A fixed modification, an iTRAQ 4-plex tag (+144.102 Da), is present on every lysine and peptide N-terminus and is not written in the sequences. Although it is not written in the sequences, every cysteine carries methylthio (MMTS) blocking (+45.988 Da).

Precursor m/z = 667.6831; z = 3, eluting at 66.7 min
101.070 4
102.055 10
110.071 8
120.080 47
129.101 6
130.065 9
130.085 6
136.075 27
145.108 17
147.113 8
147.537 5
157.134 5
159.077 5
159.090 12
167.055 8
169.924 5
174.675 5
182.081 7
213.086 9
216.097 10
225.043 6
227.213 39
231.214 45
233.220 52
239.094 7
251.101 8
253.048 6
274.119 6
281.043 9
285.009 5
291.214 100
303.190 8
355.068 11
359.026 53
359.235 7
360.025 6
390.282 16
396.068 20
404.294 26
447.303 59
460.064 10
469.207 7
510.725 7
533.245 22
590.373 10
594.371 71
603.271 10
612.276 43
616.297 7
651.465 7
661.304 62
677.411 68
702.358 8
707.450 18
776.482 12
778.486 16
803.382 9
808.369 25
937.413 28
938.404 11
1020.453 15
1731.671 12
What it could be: {"SWDQFETNAALFGVK": "secure, 99%"}
Modified residues: only the fixed ones; Precursor mass error: +1.4 ppm; Intensity explained: 45%; Bond coverage: 10 of 14; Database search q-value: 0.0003; Residues the ladder does not order: S1-D3, T7-A9
Fragment assignments: Q immonium at 101.070; E immonium at 102.055; F immonium at 120.080; whole tag at 145.108; W immonium at 159.090; int. TN at 216.097; y1 at 291.214; y2 at 390.282; y3 at 447.303; b3 at 533.245; y4 at 594.371; b4 at 661.304; y5 at 707.450; y6 at 778.486; b5 at 808.369; b6 at 937.413; b7-H2O at 1020.453

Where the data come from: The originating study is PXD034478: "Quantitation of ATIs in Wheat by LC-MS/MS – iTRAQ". Species in the dataset: Triticum aestivum and Triticum turgidum subsp. durum. Flour extracted with 50% 1-propanol/Tris/DTT (total extractable protein), acetone precipitation, trypsin digestion, iTRAQ 4-plex labelling, high-pH RP fractionation into 12 fractions, nanoLC on PepMap C18 with Q Exactive HF DDA. Recorded for this sample: material: wholemeal flour (grain); extract: total extractable protein (50% 1-propanol, Tris-HCl, DTT), tryptic peptides; itraq mix: control cultivar (114, 116) and ATI-silenced line (115, 117). Proteolysis: trypsin. Instrument: Q Exactive HF.